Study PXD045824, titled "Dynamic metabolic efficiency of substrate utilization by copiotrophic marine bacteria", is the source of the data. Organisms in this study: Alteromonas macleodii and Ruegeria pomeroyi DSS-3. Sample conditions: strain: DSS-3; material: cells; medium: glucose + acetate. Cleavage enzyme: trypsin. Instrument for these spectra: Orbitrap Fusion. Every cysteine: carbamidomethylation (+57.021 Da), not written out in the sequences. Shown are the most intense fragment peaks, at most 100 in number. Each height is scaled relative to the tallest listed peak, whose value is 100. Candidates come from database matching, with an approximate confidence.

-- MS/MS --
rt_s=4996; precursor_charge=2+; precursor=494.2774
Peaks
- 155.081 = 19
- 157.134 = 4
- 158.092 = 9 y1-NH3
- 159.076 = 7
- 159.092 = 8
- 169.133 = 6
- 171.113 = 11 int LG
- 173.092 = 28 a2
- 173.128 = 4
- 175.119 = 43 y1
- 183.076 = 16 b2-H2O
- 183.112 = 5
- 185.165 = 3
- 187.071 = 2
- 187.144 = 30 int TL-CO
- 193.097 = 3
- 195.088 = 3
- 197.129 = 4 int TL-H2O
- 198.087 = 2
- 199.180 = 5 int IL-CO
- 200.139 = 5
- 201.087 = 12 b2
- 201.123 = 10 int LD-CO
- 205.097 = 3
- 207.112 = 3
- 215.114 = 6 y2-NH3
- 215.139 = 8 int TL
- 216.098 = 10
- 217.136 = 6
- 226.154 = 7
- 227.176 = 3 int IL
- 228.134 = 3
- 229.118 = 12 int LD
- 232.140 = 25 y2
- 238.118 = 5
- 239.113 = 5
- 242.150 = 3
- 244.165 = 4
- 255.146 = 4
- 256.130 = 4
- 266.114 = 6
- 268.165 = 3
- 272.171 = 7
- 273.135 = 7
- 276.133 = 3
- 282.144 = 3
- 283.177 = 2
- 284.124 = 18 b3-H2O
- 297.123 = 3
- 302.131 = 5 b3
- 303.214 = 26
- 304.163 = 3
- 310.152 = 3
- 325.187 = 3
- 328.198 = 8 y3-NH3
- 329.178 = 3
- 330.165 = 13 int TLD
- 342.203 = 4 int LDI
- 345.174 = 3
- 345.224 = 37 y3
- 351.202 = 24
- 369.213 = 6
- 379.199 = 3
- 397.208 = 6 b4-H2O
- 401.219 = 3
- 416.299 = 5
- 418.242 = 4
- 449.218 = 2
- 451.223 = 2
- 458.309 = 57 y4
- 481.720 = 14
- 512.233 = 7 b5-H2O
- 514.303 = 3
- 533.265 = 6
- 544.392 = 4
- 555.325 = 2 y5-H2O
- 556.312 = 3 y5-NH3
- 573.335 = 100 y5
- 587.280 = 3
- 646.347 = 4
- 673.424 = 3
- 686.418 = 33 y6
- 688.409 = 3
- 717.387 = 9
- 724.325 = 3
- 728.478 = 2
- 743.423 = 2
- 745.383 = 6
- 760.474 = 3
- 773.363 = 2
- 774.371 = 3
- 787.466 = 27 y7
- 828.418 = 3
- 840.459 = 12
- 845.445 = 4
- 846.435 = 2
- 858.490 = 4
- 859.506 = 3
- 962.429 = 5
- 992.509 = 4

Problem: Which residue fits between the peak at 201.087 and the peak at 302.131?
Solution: The gap is 101.044, which matches threonine (T), residue mass 101.048.

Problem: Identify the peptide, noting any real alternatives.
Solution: EATLDILGR (high, 99%)

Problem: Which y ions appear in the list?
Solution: y1, y2, y3, y4, y5, y6 and y7.

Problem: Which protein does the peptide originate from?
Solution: prephenate dehydrogenase (SPO3176, Q5LNM7, Ruegeria pomeroyi), residues 245 to 253.

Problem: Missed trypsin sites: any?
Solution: No, none.